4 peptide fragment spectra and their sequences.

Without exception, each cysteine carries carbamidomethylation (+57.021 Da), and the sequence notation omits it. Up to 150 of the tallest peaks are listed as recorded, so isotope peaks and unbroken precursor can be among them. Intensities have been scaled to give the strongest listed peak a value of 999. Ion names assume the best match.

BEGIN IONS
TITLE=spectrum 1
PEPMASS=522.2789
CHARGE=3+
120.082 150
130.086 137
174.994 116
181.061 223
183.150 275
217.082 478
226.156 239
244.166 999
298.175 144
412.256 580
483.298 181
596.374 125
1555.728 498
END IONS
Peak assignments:
244.166,y_2
412.256,y_4
483.298,y_5
596.374,y_6
130.086,y_1-NH3
226.156,y_2-H2O
298.175,y_3-NH3
217.082,a_2
ID: DEPLSLDQALAPAPK [very likely]
Bonds covered: 4 of 14
Source protein: BTB domain-containing protein (SMACR_07310, A0A8S8ZHR1)
Position in protein: 928-942

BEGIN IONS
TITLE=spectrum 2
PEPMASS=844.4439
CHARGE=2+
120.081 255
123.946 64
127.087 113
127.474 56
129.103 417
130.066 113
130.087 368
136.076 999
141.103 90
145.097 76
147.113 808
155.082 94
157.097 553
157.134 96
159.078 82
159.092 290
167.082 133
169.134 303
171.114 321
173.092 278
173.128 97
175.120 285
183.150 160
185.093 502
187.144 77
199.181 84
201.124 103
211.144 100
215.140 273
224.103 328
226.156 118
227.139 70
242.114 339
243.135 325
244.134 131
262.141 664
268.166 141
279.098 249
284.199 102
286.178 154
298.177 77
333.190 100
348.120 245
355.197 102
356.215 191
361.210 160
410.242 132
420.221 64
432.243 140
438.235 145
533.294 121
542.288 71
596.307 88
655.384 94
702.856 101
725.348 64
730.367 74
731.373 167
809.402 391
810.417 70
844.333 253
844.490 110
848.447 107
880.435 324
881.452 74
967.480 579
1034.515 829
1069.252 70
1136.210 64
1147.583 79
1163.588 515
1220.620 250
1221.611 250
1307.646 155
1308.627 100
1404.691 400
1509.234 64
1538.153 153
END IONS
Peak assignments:
147.113,y_1
262.141,y_2
361.210,y_3
432.243,y_4
533.294,y_5
809.402,y_7
880.435,y_8
967.480,y_9
1163.588,y_11
1220.620,y_12
1307.646,y_13
1404.691,y_14
702.856,y_14^2
171.114,b_2
284.199,b_3
129.103,y_1-H2O
130.087,y_1-NH3
244.134,y_2-H2O
224.103,int(PSG-H2O)
242.114,int(PSG)
268.166,int(GLP)
298.177,int(LPS)
355.197,int(GLPS)
438.235,int(PSGPV)
120.081,immonium F
ID: LGLPSGPVSAFETAVDK [very likely]
Bonds covered: 13 of 16
Source protein: ATP-grasp domain-containing protein (SMACR_05491, A0A8S9A0B2)
Position in protein: 342-358

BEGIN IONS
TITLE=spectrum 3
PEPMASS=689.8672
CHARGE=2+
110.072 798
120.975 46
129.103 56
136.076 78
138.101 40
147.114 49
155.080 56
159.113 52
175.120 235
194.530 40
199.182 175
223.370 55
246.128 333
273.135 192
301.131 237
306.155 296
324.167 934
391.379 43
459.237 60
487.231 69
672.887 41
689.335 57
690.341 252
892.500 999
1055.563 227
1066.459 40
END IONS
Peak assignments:
175.120,y_1
892.500,y_8
1055.563,y_9
324.167,b_3
487.231,b_4
306.155,b_3-H2O
159.113,a_2
459.237,a_4
273.135,int(HY-CO)
301.131,int(HY)
110.072,immonium H
136.076,immonium Y
ID: SVHYPHEVIAAR [very likely]
Bonds covered: 3 of 11
Source protein: glutamine--fructose-6-phosphate transaminase (isomerizing) (SMACR_00314, A0A8S9A5X9)
Position in protein: 181-192

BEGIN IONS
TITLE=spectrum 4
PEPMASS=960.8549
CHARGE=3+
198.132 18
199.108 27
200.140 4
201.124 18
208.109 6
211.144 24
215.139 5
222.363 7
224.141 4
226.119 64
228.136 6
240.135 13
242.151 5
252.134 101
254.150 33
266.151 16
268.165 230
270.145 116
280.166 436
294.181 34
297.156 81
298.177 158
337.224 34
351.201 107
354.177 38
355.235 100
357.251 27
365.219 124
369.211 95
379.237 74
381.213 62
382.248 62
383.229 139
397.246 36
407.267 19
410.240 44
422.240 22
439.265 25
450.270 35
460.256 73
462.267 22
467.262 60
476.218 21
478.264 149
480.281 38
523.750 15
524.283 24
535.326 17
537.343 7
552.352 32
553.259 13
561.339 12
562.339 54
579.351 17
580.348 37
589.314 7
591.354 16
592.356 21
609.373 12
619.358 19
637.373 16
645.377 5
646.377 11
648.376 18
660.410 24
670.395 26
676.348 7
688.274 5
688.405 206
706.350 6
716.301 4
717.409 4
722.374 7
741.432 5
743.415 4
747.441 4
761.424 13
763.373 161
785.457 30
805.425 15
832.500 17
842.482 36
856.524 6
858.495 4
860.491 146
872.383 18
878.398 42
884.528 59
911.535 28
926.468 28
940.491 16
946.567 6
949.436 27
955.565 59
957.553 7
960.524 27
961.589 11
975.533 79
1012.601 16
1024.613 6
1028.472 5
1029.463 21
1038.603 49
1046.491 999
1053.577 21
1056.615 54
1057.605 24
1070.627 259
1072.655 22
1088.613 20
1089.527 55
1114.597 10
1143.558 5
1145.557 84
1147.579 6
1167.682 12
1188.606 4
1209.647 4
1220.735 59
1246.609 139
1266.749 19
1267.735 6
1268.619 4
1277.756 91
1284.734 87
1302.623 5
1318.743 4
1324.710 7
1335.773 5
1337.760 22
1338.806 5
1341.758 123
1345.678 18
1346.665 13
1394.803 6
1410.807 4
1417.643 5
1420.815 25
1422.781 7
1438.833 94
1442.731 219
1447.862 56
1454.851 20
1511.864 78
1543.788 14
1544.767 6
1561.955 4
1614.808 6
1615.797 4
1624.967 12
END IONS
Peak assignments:
589.314,y_4
676.348,y_5
763.373,y_6
878.398,y_7
949.436,y_8
1046.491,y_9
523.750,y_9^2
1145.557,y_10
1246.609,y_11
1345.678,y_12
1442.731,y_13
1543.788,y_14
1614.808,y_15
270.145,b_3
383.229,b_4
480.281,b_5
761.424,b_8
860.491,b_9
957.553,b_10
1070.627,b_11
1167.682,b_12
1266.749,b_13
1438.833,b_15
1028.472,y_9-H2O
1029.463,y_9-NH3
252.134,b_3-H2O
365.219,b_4-H2O
462.267,b_5-H2O
743.415,b_8-H2O
842.482,b_9-H2O
1420.815,b_15-H2O
242.151,a_3
355.235,a_4
832.500,a_9
199.108,int(PT)
201.124,int(VT)
211.144,int(IP)
215.139,int(TI)
268.165,int(PVA)
280.166,int(TPV-H2O)
298.177,int(TPV)
381.213,int(PPSV)
397.246,int(SVPI)
407.267,int(VPIP)
478.264,int(PPPSV)
579.351,int(PIPVAT)
591.354,int(PPSVPI)
ID: APTIPPPSVPIPVATPVTVPADSSIWDR [near certain]
Bonds covered: 20 of 27
Source protein: TOM70 protein (SMACR_07824, A0A8S8ZQ78)
Position in protein: 2-29

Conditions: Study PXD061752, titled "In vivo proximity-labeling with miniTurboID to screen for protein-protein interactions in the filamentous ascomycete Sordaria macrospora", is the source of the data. Taxon: Sordaria macrospora. Proximity labeling (BioID) with a smaller miniTurboID biotin ligase was tested in the filamentous fungus Sordaria macrospora, using the STRIPAK interactor SCI1 as bait. Strains expressing SCI1-TurboID, SCI1-miniTurboID (complementing a sci1 deletion) or free TurboID (control) were grown in three biological replicates, and biotinylated proteins were enriched and identified by label-free LC-MS. The proteins underwent trypsin digestion. MS instrument: Q Exactive HF. Charge deconvolution was applied to those fragments whose charge was readable.